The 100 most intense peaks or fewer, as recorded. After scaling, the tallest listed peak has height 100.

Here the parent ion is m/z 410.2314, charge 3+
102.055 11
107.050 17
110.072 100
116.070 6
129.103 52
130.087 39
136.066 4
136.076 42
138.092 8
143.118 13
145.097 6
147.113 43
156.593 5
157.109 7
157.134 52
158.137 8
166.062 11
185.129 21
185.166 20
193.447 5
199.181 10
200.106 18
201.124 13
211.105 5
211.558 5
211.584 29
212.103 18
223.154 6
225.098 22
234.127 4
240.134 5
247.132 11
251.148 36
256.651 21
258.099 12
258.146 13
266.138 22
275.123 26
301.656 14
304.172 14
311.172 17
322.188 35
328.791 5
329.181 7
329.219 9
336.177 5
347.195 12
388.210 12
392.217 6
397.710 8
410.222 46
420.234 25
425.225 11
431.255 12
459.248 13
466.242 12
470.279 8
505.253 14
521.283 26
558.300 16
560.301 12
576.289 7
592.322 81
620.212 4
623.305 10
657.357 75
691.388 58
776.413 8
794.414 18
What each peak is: 147.113 y(1) +K, 347.195 y(3) +AE, 560.301 y(5) +NV, 657.357 y(6) +P, 329.181 y(6)++, 794.414 y(7) +H, 397.710 y(7)++, 466.242 y(8)++ +H, 558.300 y(10)++ +AI, 185.129 b(2) +IA, 392.217 b(7)++, 129.103 y(1)-H2O, 130.087 y(1)-NH3, 258.146 y(2)-H2O, 776.413 y(7)-H2O, 157.134 a(2), 311.172 PNV internal, 322.188 AIH internal, 388.210 IHH internal, 459.248 AIHH internal, 102.055 imm(E), 110.072 imm(H), 158.137 a(2) isotope
Matches:
  IAIHHPNVAEK (very high)
Formula: C55H89N17O15
Monoisotopic mass: 1227.6724 Da
Mass error: -0.0 ppm
Source protein: Protease 1 (P15636)
Location: 350-360
Species: Achromobacter lyticus
Specificity: one end was not made by the enzyme
Residues whose order the peaks leave open: A9-E10

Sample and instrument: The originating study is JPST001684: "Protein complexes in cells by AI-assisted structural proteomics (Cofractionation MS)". The sample was prepared from Bacillus subtilis subsp. subtilis str. 168. Sample details: strain: 168. Protein cleavage by trypsin. Instrument used: Q Exactive.